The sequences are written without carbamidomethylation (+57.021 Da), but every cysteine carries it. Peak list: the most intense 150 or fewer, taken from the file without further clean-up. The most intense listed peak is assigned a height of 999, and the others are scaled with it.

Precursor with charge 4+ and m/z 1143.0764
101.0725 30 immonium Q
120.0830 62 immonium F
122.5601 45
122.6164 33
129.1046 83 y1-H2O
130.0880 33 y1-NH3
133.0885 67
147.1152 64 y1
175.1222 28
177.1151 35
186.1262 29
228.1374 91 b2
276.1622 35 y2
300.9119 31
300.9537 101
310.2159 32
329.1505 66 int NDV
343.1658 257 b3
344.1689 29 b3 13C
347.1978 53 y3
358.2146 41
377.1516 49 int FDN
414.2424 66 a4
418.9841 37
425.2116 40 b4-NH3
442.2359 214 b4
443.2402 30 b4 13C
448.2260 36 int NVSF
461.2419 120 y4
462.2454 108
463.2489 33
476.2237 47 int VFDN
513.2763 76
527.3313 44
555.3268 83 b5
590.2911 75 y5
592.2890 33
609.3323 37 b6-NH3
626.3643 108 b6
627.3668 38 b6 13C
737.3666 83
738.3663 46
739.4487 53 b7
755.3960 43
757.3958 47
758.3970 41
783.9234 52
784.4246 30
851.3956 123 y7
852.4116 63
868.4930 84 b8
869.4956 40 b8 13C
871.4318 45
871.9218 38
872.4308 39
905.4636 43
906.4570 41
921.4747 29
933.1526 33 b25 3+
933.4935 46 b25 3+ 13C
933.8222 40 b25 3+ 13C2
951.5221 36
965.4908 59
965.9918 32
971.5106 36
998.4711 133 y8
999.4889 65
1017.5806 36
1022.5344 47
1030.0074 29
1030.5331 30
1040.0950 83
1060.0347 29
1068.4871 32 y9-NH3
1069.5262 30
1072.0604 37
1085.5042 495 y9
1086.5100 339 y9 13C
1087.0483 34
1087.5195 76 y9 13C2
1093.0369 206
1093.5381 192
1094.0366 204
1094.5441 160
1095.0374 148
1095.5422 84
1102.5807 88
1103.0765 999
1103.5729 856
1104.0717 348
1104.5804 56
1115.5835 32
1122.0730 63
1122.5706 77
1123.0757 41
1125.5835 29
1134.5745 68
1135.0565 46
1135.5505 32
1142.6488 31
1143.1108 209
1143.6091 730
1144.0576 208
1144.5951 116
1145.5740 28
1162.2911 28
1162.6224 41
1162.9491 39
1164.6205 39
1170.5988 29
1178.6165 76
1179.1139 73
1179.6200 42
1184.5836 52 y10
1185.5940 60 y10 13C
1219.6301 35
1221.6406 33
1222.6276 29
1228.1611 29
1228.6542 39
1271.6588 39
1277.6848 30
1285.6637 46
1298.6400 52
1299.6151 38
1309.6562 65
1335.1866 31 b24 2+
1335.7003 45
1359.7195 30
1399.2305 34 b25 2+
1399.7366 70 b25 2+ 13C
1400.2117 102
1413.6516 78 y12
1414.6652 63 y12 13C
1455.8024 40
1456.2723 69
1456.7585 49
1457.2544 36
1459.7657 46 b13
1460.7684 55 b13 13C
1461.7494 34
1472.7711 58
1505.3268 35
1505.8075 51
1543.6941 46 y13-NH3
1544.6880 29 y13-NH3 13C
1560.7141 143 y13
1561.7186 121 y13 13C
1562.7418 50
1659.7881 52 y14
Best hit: INDVLALEPEIHDPKQPQTTNSVEQLVFDNVSFNFENAEK
Confidence in the match: 90%
Mods: none | Chemical formula: C202H310N52O69 | Calculated monoisotopic mass: 4568.2347 Da | Matched intensity: 33% | Bonds covered: 22 of 39 | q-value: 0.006 | Source protein: ABC transporter ATP-binding protein (CNY62_03795, A0A1D2LNX3) | Location: 306-345 | Species: Brochothrix thermosphacta

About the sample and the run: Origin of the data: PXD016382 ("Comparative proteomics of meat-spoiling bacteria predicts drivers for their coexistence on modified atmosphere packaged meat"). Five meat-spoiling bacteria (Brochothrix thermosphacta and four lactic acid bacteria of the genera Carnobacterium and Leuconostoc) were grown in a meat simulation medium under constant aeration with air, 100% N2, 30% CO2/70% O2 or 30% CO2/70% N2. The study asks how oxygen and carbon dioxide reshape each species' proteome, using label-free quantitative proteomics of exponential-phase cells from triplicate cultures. Sample conditions: material: bacterial cells; medium: meat simulation medium; time: exponential growth phase. Cleavage enzyme: trypsin. MS/MS on Q Exactive HF-X, fragmentation by HCD.